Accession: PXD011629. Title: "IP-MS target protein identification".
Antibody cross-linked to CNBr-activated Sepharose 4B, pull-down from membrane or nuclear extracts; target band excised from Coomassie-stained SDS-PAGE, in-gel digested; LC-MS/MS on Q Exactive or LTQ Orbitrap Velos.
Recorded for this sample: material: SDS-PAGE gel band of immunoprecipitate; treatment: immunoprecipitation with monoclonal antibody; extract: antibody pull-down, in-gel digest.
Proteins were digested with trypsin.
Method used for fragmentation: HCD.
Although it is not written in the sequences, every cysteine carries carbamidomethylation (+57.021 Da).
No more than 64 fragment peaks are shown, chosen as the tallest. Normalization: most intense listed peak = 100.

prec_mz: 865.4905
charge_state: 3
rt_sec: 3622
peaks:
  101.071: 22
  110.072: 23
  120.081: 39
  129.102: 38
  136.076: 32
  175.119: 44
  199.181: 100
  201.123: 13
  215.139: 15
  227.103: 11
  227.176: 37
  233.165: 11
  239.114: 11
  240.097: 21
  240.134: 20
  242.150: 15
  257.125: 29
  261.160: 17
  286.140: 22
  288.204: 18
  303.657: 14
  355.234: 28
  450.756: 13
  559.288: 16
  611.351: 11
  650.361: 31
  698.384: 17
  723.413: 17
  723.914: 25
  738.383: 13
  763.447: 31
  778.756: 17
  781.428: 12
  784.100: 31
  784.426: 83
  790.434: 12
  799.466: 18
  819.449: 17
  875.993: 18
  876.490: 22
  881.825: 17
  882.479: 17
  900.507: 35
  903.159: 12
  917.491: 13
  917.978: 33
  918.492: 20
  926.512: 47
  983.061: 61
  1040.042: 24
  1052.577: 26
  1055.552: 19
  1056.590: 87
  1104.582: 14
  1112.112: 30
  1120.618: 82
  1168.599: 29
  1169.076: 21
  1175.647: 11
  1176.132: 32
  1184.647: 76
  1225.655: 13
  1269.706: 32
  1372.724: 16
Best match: LIQQFLTLRPDQQLHIFNTLR
Certainty: 0.99
Formula: C119H192N34O31
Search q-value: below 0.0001
Protein: Phosphatidate cytidylyltransferase 2 (CDS2, O95674)
Protein positions: 409-429
Observed mass: 2593.450 Da
Labelled peaks: 175.119 [y1] | 288.204 [y2] | 650.361 [y5] | 763.447 [y6] | 900.507 [y7] | 450.756 [y7++] | 1269.706 [y10] | 819.449 [y13++] | 875.993 [y14++] | 926.512 [y15++] | 983.061 [y16++] | 1056.590 [y17++] | 1120.618 [y18++] | 1184.647 [y19++] | 227.176 [b2] | 355.234 [b3] | 1112.112 [y18-NH3++] | 1175.647 [y19-H2O++] | 1176.132 [y19-NH3++] | 199.181 [a2] | 215.139 [internal LT] | 233.165 [internal FL-CO] | 242.150 [internal IQ] | 257.125 [internal QQ] | 261.160 [internal FL] | 101.071 [imm(Q)] | 110.072 [imm(H)] | 120.081 [imm(F)] | 876.490 [y14++ M+1]